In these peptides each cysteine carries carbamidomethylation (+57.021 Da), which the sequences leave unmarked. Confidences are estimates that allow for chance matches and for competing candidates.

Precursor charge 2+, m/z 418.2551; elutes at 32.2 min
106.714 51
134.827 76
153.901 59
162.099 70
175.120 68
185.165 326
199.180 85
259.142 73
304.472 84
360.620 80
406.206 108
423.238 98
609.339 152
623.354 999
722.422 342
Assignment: IVSLFTR - very high
Chemical formula: C39H66N10O10; Backbone bonds with an ion: 4 of 6; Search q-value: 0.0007; From protein: DNA repair protein RecO (recO, A0A0D8FRQ6); Position in protein: 22-28; Measured neutral mass: 834.496 Da
Identified fragments: 175.12 [y(1) +R]; 423.24 [y(3) +FT]; 623.35 [y(5) +SL]; 722.42 [y(6) +V]; 259.14 [y(2)-NH3]; 406.21 [y(3)-NH3]; 185.17 [a(2)]

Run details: Sample: Ferrimicrobium acidiphilum DSM 19497. The study asks which respiratory proteins let the acidophilic actinobacterium Ferrimicrobium acidiphilum oxidise extracellular ferrous iron, combining in situ absorbance kinetics on intact cells with genomic and proteomic analysis. For the proteome, a single cell pellet was digested and fractionated offline into 12 fractions, each analysed by LC-MS/MS. Recorded for this sample: strain: DSM 19497; material: cells. Digestion enzyme: trypsin. The instrument in this experiment was Orbitrap Fusion; ions were fragmented by HCD.